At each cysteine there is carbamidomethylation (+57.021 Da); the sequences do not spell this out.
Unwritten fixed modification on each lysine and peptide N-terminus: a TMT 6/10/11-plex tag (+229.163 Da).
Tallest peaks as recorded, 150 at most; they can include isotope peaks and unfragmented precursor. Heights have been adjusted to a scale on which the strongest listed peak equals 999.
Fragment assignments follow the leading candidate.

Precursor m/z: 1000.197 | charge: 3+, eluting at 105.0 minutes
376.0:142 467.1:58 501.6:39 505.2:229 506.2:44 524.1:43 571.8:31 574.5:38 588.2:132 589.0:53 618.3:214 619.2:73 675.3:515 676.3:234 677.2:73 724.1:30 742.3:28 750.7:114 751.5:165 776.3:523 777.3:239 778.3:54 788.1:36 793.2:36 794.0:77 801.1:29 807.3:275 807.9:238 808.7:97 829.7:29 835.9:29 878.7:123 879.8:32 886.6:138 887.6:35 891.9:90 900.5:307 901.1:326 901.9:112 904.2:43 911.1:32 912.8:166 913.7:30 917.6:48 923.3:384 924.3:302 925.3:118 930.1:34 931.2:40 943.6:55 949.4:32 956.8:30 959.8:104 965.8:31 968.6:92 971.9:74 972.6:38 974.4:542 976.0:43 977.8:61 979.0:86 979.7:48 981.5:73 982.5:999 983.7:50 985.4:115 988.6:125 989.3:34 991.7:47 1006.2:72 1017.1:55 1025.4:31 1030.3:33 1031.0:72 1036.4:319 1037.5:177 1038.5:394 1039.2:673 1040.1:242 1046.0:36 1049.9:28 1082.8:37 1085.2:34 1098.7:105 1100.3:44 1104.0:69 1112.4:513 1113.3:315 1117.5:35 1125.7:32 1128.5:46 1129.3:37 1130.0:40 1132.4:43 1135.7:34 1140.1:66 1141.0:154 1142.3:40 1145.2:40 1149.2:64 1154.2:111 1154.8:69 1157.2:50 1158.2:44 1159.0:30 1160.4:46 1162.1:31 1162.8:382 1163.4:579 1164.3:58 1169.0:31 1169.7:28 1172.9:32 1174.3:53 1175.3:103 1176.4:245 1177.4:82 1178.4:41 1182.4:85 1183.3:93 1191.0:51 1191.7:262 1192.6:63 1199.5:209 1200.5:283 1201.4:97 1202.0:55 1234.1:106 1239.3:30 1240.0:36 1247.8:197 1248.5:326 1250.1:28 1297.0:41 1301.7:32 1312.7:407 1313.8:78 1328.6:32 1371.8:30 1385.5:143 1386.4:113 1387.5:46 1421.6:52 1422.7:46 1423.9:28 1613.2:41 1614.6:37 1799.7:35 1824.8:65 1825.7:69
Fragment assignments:
ion	m/z
y1	376.0
y2	505.2
y3	618.3
y4	675.3
y5	776.3
y6	923.3
y7	1036.4
y8	1199.5
y9	1385.5
y13^2	912.8
b8	1175.3
b8^2	588.2
b11^2	750.7
b13	1799.7
b13^2	900.5
b14^2	982.5
b15^2	1038.5
b16^2	1112.4
b17^2	1162.8
b18^2	1191.0
b19^2	1247.8
b12^2 or y11^2	807.3
b13-NH3^2 or b13-H2O^2	891.9
y2+i	506.2
y3+i	619.2
y4+i	676.3
y5+i	777.3
y7+i	1037.5
Suggested sequence: RGEMETLEPNNLWYLFTGLEK 99%
Modified residues: only the fixed ones
Molecular formula: C131[13C]8H214N30[15N]2O39S
Monoisotopic mass: 2997.5676 Da
Explained intensity: 40%
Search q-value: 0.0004
Taxon: Mus musculus

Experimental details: Sampled organism(s): Mus musculus. enzyme=trypsin. Tandem mass spectra were obtained by CID. Fragment masses are of low resolution, good to about 0.5 m/z.